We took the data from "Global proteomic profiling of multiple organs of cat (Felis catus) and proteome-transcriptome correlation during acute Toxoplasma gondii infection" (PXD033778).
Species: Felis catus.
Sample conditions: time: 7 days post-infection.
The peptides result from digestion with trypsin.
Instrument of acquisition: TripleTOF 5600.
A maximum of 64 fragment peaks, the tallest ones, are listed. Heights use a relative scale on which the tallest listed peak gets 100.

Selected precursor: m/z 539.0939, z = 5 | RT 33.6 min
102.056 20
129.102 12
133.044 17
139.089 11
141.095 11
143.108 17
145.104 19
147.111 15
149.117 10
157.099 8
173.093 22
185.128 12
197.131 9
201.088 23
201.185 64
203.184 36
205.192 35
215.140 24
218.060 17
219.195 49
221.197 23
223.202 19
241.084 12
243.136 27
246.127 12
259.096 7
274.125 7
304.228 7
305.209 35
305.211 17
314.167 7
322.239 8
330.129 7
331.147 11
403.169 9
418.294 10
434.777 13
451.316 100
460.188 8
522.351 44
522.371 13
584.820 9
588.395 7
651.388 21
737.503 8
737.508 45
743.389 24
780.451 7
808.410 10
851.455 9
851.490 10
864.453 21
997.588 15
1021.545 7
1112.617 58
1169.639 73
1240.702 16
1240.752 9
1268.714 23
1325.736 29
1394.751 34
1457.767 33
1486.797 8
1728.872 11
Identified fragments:
102.056 immonium E
133.044 immonium C(cam)
305.211 intact tag
314.167 EIA internal
330.129 AEE internal
434.777 b2^2
451.316 y1
522.351 y2
651.388 y3
737.508 b1
743.389 b8^2
780.451 y4
851.490 y5
864.453 b10^2
997.588 b3
1112.617 b4
1169.639 b5
1268.714 b6
1325.736 b7
Sequence: [iTRAQ8plex]-K[iTRAQ8plex]MEDGVGC[Carbamidomethyl]LEIAEEAK[iTRAQ8plex]
Confidence in the match: 99%
PTMs: an iTRAQ 8-plex tag on the N-terminus, an iTRAQ 8-plex tag on K1, carbamidomethylation on C8 and an iTRAQ 8-plex tag on K16
Elemental formula: C94[13C]21H195N28[15N]3O37S2
Precursor mass error: -2.1 ppm
Matched intensity: 42%
Observed mass: 2690.433 Da
Residues the ladder does not order: L9-E10